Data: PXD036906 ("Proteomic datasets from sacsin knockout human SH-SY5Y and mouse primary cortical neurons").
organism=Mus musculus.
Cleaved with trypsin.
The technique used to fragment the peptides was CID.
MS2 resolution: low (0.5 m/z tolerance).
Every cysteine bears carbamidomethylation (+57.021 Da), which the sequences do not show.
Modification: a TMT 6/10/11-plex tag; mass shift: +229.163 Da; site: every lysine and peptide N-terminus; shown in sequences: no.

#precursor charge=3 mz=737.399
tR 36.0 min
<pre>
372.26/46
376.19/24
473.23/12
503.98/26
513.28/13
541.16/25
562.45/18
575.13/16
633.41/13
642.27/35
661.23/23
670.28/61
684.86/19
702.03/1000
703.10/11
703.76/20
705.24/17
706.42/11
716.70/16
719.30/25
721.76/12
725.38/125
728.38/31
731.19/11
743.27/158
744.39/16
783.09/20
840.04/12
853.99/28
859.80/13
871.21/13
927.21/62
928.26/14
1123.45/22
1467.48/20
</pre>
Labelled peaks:
376.19 y_1 +K
743.27 y_5
372.26 y_5(2+)
642.27 y_10(2+)
783.09 b_6
927.21 b_8 +GS
1123.45 b_10 +PV
670.28 b_12(2+) +DT
1467.48 b_13 +Q
853.99 b_16(2+) +PAA
661.23 b_12-H2O(2+)
725.38 b_13-H2O(2+) or y_5-H2O
744.39 y_5 isotope
928.26 b_8 isotope
Ranked matches:
* GPPSSQGSPVDTQPAAQK 99%
Formula: C89[13C]8H158N24[15N]2O32; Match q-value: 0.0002; From protein: Synaptojanin-1 (Synj1, Q8CHC4); Protein's organism: Mus musculus; Specificity: one end was not made by the enzyme